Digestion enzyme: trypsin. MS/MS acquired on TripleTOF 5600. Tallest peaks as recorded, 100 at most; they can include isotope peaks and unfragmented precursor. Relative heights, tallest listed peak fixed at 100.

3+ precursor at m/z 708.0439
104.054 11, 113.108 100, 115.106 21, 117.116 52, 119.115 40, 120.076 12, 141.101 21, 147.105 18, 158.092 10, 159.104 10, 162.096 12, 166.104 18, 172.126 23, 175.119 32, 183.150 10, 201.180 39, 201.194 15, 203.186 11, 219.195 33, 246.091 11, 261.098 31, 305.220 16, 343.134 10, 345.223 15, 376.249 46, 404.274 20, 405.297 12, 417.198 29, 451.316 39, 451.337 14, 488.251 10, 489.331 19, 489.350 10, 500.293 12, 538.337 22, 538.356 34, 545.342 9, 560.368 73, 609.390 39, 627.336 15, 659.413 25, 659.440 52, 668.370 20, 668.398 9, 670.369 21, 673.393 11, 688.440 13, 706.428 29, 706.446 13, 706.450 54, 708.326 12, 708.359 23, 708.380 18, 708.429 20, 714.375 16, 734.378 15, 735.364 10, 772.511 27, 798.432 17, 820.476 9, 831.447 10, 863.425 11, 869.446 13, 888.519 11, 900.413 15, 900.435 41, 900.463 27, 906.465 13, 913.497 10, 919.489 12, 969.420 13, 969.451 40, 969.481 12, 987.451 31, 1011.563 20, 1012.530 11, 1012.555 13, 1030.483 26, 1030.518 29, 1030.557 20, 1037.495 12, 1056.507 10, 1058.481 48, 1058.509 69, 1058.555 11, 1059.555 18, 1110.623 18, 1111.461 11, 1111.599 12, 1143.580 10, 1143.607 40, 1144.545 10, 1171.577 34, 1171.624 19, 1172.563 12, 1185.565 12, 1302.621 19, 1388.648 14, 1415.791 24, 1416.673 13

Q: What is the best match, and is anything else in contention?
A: [iTRAQ8plex]-AIAVLTSGGDAQGM[Oxidation]NAAVR
Match probability: 0.99

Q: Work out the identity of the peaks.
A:
104.05 → M immonium
113.11 → reporter
115.11 → reporter
117.12 → reporter
119.12 → reporter
158.09 → y1-NH3
175.12 → y1
345.22 → y3
376.25 → b1
489.33 → b2
560.37 → b3
659.44 → b4
772.51 → b5
1030.48 → y10-H2O

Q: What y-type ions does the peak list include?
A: y1 and y3.

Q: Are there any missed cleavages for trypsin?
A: Count: 0.

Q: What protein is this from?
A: ATP-dependent 6-phosphofructokinase (PFKM, A0ABI8AH60), residues 94 to 112.